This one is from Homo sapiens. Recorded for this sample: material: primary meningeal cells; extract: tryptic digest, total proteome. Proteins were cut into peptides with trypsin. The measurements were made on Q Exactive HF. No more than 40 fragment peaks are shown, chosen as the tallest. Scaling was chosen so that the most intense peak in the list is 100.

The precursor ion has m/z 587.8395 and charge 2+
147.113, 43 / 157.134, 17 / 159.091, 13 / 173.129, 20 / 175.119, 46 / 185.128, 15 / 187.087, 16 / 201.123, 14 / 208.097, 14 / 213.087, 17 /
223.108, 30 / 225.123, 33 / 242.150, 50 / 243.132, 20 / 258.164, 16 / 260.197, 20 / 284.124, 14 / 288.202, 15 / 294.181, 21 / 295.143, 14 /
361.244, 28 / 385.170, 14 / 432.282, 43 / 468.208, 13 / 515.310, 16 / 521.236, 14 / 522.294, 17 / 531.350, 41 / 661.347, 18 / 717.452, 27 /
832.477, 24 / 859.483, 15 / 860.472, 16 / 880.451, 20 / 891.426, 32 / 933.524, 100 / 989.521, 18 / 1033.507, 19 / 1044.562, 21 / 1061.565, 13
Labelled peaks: 147.113 y1; 260.197 y2; 361.244 y3; 432.282 y4; 531.350 y5; 717.452 y7; 832.477 y8; 933.524 y9; 242.150 b2; 1044.562 y10-NH3; 522.294 y10-H2O^2; 225.123 b2-NH3
Candidate sequences:
- IQTDSVVATLK, probability 0.99
PTMs: none | Chemical formula: C51H91N13O18 | Calculated mass: 1173.6605 Da | Mass error: +3.4 ppm | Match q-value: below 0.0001 | Protein: Porphobilinogen deaminase (HMBS, P08397) | Residues: 33-43 | Precursor neutral mass: 1173.664 Da | Order not shown by the fragments: I1-Q2, S5-V6